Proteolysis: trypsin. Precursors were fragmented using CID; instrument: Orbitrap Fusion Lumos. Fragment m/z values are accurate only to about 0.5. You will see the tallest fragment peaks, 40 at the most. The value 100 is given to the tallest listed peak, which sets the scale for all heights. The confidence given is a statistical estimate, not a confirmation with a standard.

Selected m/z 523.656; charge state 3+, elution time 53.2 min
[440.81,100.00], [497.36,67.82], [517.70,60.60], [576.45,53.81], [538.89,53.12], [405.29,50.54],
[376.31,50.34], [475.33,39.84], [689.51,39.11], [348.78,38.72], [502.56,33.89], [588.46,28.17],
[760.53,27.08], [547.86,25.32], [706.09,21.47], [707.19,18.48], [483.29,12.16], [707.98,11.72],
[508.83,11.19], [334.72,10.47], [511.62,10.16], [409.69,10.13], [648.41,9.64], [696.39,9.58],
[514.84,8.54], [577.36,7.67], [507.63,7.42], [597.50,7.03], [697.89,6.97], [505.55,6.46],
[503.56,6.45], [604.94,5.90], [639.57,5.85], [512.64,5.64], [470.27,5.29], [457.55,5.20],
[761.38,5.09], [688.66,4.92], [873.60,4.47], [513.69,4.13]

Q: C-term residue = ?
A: K (lysine).

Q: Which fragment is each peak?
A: 348.78 = b4++ | 376.31 = y1+ | 405.29 = b5++ | 440.81 = b6++ | 475.33 = y2+ | 497.36 = b7++ | 517.70 = parent-H2O+++ | 538.89 = b8-H2O++ | 576.45 = y3+ | 577.36 = y3+ isotope | 588.46 = b9-H2O++ | 597.50 = b9++ | 689.51 = y4+ | 696.39 = b4+ | 760.53 = y5+ | 761.38 = y5+ isotope | 873.60 = y6+

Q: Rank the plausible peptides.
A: [TMT6plex]-NNTHLALTVK[TMT6plex]
Conf.: near certain

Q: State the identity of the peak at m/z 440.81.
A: At m/z 440.81: b6++, corresponding to the first 6 residues (NNTHLA), charge 2+.